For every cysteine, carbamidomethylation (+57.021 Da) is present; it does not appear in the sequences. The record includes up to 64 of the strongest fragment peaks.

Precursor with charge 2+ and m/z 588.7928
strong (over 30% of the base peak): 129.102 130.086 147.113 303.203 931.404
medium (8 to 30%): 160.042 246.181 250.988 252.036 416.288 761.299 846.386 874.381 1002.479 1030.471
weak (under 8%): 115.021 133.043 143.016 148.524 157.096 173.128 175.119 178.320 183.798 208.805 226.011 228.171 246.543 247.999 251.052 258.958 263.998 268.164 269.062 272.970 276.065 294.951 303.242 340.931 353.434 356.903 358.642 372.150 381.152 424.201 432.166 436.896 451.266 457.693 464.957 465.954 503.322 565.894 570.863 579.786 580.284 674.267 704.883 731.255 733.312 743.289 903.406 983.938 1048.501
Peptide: CDRNQSIGVK, probability 0.99
Mods: only the fixed ones; Formula: C46H81N17O17S; Theoretical neutral mass: 1175.5717 Da; Mass error: -0.6 ppm; Measured neutral mass: 1175.571 Da; Order not shown by the fragments: C1-D2, N4-Q5
Fragment assignments: {"y1-H2O": 129.102, "y1-NH3": 130.086, "a1": 133.043, "y1": 147.113, "internal-GV": 157.096, "y2-H2O": 228.171, "y2": 246.181, "b2": 276.065, "y3": 303.203, "b6-H2O++": 372.150, "b6++": 381.152, "y4": 416.288, "b3": 432.166, "y8++": 451.266, "b8-NH3++": 457.693, "y5": 503.322, "precursor-H2O++": 579.786, "precursor-NH3++": 580.284, "b5": 674.267, "b6-H2O": 743.289, "b6": 761.299, "a7": 846.386, "b7": 874.381, "a8": 903.406, "b8": 931.404, "a9": 1002.479, "b9": 1030.471}

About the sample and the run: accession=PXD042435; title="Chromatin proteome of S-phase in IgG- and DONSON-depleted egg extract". The sample material stems from Xenopus laevis. Recorded for this sample: material: egg extract replicating chromatin; fraction: band 10. Proteins were proteolysed with trypsin. Analysis was carried out on Orbitrap Fusion Lumos.